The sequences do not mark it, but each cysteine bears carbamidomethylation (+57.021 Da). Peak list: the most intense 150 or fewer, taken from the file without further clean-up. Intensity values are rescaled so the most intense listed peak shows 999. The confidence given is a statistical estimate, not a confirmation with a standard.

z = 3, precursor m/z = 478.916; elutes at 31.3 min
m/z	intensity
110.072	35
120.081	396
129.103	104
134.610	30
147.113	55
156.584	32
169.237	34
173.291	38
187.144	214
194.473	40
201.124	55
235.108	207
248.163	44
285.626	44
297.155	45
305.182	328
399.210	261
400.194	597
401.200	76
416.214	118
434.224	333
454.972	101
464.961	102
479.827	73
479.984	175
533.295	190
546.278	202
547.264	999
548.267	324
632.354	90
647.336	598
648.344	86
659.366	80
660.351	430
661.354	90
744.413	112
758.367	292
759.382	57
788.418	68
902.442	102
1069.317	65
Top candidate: RQN[Deamidated]FLQNVEGTK [fair, 65%]; alternatively RQ[Deamidated]NFLQNVEGTK [speculative, 30%]
Localization is not certain.
Source protein: Storkhead-box protein 1 (STOX1, Q6ZVD7)
Position in protein: 959-970
Species: Homo sapiens
Precursor neutral mass: 1433.726 Da
Explained peaks (first sequence): 547.26 [b(4)] | 647.34 [y(6)] | 400.19 [b(3)] | 660.35 [b(5)] | 120.08 [imm. F] | 434.22 [y(4)] | 305.18 [y(3)] | 548.27 [b(4) 13C] | 758.37 [y(7)-17] | 533.30 [y(5)] | 416.21 [y(4)-18] | 129.10 [y(1)-18] | 902.44 [b(7)] | 661.35 [b(5) 13C] | 632.35 [a(5)] | 648.34 [y(6) 13C] | 401.20 [b(3) 13C] | 788.42 [b(6)] | 147.11 [y(1)] | 248.16 [y(2)]

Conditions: organism=Homo sapiens. Digestion protease: trypsin. The experiment used HCD for fragmentation.